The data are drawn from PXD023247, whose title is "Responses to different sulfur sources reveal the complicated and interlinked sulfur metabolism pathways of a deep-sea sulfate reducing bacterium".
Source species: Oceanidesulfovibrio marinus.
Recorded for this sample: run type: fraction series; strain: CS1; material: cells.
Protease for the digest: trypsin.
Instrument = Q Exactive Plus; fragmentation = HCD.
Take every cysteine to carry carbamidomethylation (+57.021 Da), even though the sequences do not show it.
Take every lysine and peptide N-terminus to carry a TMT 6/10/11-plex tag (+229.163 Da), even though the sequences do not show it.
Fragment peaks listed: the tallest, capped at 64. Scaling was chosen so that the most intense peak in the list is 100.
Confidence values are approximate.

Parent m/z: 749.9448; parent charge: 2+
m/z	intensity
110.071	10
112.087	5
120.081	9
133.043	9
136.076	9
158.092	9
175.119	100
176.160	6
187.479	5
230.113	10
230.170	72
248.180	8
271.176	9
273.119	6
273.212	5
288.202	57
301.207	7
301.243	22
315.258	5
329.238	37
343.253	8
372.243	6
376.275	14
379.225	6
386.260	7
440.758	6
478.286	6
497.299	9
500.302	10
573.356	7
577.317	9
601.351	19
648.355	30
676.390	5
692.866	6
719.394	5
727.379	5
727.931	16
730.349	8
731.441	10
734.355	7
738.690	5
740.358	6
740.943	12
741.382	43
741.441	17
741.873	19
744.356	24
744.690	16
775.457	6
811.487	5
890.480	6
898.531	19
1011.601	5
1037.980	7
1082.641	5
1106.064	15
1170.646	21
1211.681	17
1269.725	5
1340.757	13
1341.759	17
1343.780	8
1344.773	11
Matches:
* VGNTPLSLAELR (high)
Monoisotopic mass: 1497.8718 Da
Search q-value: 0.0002
Interpreted peaks:
112.087  Imm-R-NH3
158.092  y1-NH3+
175.119  y1+
230.170  whole tag
271.176  y2-NH3+
273.119  internal GNT
288.202  y2+
301.243  a1+
329.238  b1+
386.260  b2+
500.302  b3+
573.356  a4+
577.317  y11-NH3++
601.351  b4+
740.943  precursor-H2O++
741.441  precursor-H2O++ M+1
811.487  b6+
1011.601  b8+
1082.641  b9+
1170.646  y11+
1211.681  b10+